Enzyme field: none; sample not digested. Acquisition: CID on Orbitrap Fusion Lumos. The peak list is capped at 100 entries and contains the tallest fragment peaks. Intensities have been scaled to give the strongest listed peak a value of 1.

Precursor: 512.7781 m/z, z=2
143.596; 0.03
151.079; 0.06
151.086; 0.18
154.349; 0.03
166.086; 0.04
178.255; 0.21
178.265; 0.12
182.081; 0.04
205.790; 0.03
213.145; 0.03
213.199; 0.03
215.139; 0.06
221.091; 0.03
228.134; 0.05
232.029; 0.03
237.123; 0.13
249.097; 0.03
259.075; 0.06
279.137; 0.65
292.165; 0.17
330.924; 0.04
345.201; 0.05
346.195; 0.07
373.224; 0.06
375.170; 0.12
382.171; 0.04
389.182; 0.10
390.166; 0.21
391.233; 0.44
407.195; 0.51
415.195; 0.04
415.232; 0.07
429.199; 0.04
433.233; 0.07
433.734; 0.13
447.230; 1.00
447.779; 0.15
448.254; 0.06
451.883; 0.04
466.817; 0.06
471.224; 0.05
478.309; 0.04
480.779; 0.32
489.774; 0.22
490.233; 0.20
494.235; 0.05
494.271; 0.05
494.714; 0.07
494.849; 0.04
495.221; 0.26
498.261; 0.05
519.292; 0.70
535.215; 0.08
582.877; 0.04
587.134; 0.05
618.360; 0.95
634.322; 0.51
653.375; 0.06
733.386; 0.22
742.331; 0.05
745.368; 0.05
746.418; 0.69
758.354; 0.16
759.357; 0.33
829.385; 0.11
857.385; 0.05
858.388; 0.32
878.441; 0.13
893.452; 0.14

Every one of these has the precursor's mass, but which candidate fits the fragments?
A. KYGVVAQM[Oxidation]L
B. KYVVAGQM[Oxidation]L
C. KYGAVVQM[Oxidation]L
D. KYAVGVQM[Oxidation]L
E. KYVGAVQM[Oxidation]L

KYVGAVQM[Oxidation]L, choice E. Matches among the b and y ions: 9 for A, 10 for B, 9 for C, 9 for D and 12 for E.

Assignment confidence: confident, 99%
Peak identities:
215.139,y2-CH4SO
228.134,int. VQ
279.137,y2
292.165,b2
373.224,b3-H2O
375.170,int. VQM[Oxidation]
389.182,y3-H2O
390.166,y3-NH3
391.233,b3
407.195,y3
447.230,b8++
448.254,b4
480.779,parent-CH4SO++
519.292,b5
618.360,b6
634.322,y6
733.386,y7
746.418,b7
893.452,b8